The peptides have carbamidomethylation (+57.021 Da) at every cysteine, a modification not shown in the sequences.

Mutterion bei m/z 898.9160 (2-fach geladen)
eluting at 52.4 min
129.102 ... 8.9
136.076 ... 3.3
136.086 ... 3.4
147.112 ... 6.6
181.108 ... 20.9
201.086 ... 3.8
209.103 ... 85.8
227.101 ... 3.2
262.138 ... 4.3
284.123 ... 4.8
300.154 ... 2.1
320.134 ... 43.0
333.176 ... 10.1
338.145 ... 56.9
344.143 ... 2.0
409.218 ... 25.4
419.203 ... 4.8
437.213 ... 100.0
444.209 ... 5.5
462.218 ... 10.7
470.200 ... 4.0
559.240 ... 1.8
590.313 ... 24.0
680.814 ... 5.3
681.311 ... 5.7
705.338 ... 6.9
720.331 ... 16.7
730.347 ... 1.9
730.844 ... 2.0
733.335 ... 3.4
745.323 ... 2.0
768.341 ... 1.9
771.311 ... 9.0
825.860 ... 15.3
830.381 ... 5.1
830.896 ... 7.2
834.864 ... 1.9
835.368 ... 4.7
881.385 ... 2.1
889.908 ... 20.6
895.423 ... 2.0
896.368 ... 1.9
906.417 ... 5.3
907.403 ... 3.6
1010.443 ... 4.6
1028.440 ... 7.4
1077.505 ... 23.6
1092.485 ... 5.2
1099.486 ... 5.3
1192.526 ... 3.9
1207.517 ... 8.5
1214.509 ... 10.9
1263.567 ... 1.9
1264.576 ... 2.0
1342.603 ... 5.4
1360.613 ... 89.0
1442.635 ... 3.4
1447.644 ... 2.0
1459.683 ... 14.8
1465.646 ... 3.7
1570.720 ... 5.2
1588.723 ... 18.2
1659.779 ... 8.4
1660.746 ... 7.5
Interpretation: HAEVPADWWDKEADK [very high, 99%]
Molecular formula: C81H113N21O26
Monoisotopic mass: 1795.8166 Da
Precursor error: +0.5 ppm
Explained intensity: 89%
Bond coverage: 14 of 14
Organism: Homo sapiens
Observed mass: 1795.817 Da
Order not shown by the fragments: none
Fragment ions: 129.102 -> y1-H2O | 147.112 -> y1 | 181.108 -> a2 | 201.086 -> internal-AE | 209.103 -> b2 | 262.138 -> y2 | 284.123 -> internal-PAD | 300.154 -> internal-AEV | 320.134 -> b3-H2O | 333.176 -> y3 | 338.145 -> b3 | 409.218 -> a4 | 419.203 -> b4-H2O | 437.213 -> b4 | 444.209 -> y4-H2O | 462.218 -> y4 | 470.200 -> internal-PADW | 590.313 -> y5 | 680.814 -> y11++ | 681.311 -> y11++ 13C | 705.338 -> y6 | 720.331 -> b7 | 730.347 -> y12++ | 730.844 -> y12++ 13C | 768.341 -> b13++ | 771.311 -> internal-PADWWD | 825.860 -> b14++ | 830.381 -> y14++ | 889.908 -> p-H2O++ | 906.417 -> b8 | 1077.505 -> y8 | 1092.485 -> b9 | 1192.526 -> y9 | 1207.517 -> b10 | 1263.567 -> y10 | 1264.576 -> y10 13C | 1342.603 -> y11-H2O | 1360.613 -> y11 | 1459.683 -> y12 | 1570.720 -> y13-H2O | 1588.723 -> y13 | 1659.779 -> y14

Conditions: Biological source: Homo sapiens. Recorded for this sample: strain: K562; treatment: none (nuclear proteome); extract: nuclear extract, FASP digest; method: label-free, SAX fractionation; fraction: SAX pH 3. Precursors were fragmented using HCD.